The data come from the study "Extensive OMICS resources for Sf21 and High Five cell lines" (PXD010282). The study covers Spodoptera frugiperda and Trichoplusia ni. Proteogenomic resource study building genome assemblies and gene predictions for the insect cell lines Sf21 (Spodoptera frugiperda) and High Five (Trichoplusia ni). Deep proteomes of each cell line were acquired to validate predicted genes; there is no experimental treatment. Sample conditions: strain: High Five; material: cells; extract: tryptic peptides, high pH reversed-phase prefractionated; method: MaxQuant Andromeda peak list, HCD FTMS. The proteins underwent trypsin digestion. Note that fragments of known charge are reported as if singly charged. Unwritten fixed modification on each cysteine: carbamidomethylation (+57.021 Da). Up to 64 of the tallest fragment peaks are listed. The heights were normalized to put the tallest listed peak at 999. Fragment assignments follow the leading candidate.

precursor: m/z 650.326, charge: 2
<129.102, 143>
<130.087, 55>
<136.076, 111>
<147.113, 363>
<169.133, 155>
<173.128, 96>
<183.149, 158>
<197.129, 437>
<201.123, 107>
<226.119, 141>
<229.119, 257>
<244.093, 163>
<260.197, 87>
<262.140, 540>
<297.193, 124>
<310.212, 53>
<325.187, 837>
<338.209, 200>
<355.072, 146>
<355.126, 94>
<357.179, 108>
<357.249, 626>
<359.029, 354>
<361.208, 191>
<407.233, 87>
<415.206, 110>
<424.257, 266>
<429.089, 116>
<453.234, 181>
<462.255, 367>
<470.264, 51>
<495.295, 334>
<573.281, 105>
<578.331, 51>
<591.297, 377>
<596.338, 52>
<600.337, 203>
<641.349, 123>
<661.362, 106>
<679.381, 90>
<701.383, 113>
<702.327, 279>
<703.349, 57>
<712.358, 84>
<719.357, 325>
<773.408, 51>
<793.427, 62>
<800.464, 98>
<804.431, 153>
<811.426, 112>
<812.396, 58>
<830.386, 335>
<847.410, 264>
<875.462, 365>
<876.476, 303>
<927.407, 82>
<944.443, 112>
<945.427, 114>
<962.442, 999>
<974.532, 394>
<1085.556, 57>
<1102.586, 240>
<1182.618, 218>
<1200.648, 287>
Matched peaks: y1 = 147.11, y2 = 262.14, y3 = 361.21, y4 = 462.26, y5 = 591.30, y6 = 719.36, y7 = 847.41, y8 = 962.44, b3 = 338.21, b4 = 453.23, y1-18 = 129.10, y1-17 = 130.09, y5-18 = 573.28, y6-17 = 702.33, y7-17 = 830.39, y7-18^2+ = 415.21, a2 = 197.13, a3 = 310.21, internal TV-28 = 173.13, internal TV = 201.12, internal LD = 229.12, internal DQ = 244.09, internal LDQ = 357.18, internal LLDQ = 470.26
Sequence: [Gln->pyro-Glu]-QLLDQQETVDK
Certainty: 99%
Modifications: cyclisation to pyroglutamate on the N-terminus
Share of listed intensity explained: 46%
Cleavages seen: 8 of 10
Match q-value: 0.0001